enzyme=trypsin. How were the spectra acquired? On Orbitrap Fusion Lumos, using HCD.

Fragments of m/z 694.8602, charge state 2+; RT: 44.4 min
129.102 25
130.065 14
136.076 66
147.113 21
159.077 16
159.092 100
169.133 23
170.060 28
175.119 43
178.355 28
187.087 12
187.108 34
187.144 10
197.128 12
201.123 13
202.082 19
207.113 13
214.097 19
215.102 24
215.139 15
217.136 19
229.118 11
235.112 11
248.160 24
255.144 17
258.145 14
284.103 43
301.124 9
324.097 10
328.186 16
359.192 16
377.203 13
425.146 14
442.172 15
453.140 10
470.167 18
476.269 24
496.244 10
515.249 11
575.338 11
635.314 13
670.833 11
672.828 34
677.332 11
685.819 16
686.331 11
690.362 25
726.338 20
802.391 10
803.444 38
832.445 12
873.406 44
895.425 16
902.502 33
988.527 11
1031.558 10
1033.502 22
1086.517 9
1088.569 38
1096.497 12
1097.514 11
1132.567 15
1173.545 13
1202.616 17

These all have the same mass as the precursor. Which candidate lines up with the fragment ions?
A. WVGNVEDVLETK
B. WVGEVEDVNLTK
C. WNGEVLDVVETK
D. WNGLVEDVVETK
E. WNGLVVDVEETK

C fits best. The number of matched b and y ions is 4 for A, 3 for B, 12 for C, 10 for D and 7 for E.

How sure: secure
Assigned peaks: 129.102: y1-H2O | 147.113: y1 | 159.092: imm W | 248.160: y2 | 284.103: b2-NH3 | 301.124: b2 | 328.186: int. VLD | 359.192: y3-H2O | 377.203: y3 | 470.167: b4-NH3 | 476.269: y4 | 575.338: y5 | 686.331: precursor-NH3++ | 690.362: y6 | 803.444: y7 | 895.425: b8-H2O | 902.502: y8 | 1031.558: y9 | 1088.569: y10 | 1202.616: y11